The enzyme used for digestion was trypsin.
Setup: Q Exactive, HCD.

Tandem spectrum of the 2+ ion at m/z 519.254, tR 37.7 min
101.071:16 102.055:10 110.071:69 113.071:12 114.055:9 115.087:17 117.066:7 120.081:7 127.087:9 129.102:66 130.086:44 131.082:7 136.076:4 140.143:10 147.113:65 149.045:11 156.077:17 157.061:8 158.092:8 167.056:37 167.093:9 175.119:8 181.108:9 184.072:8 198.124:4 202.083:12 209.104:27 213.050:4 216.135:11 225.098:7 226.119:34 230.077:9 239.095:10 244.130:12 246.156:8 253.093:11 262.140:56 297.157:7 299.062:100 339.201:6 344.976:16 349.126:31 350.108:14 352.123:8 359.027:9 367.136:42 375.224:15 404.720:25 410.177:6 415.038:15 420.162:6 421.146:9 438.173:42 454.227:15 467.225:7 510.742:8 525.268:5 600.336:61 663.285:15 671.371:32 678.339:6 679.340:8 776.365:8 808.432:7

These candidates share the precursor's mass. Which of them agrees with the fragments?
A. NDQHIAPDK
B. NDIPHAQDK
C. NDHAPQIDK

(C)
The number of matched b and y ions is 6 for A, 6 for B and 12 for C.

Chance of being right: 99%
Peak labels: 101.071 [immonium Q], 110.071 [immonium H], 129.102 [y1-H2O], 130.086 [y1-NH3], 147.113 [y1], 181.108 [internal HA-CO], 198.124 [internal PQ-CO], 202.083 [a2], 209.104 [internal HA], 213.050 [b2-NH3], 225.098 [internal DH-CO], 226.119 [internal PQ], 230.077 [b2], 244.130 [y2-H2O], 253.093 [internal DH], 262.140 [y2], 297.157 [internal APQ], 339.201 [internal PQI], 349.126 [b3-H2O], 350.108 [b3-NH3], 367.136 [b3], 375.224 [y3], 404.720 [y7^2], 410.177 [a4], 420.162 [b4-H2O], 421.146 [b4-NH3], 438.173 [b4], 454.227 [internal PQID], 510.742 [p-NH3^2], 600.336 [y5], 663.285 [b6], 671.371 [y6], 776.365 [b7], 808.432 [y7]